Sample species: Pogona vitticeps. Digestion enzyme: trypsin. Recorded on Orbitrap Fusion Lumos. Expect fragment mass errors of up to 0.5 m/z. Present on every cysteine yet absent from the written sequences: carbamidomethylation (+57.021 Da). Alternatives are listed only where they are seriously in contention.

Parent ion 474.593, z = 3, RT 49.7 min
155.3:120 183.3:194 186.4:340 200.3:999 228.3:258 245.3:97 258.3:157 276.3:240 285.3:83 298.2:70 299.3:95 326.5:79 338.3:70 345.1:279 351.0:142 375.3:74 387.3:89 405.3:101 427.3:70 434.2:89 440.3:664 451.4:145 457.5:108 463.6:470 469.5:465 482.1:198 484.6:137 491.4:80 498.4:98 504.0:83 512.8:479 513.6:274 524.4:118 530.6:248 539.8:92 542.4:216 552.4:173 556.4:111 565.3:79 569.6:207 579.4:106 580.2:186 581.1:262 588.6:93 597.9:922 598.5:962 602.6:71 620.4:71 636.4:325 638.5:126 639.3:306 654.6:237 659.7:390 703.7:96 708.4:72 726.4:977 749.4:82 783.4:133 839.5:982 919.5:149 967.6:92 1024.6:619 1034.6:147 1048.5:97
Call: NLGIGKISSFEEK, probability 0.99
Modified residues: none
Protein: Malate dehydrogenase (MDH2, A0ABM5EMH6)
Observed mass: 1420.757 Da
Order taken from the database: none
Identified fragments: y2 = 276.3, y3 = 405.3, y4 = 552.4, y5 = 639.3, y6 = 726.4, y7 = 839.5, y8 = 967.6, y8++ = 484.6, y9 = 1024.6, y9++ = 512.8, y10++ = 569.6, y11++ = 597.9, y12++ = 654.6, b2 = 228.3, b3 = 285.3, b8 = 783.4, b12++ = 638.5, y3-H2O = 387.3, y6-H2O = 708.4, y9-H2O++ = 504.0, a2 = 200.3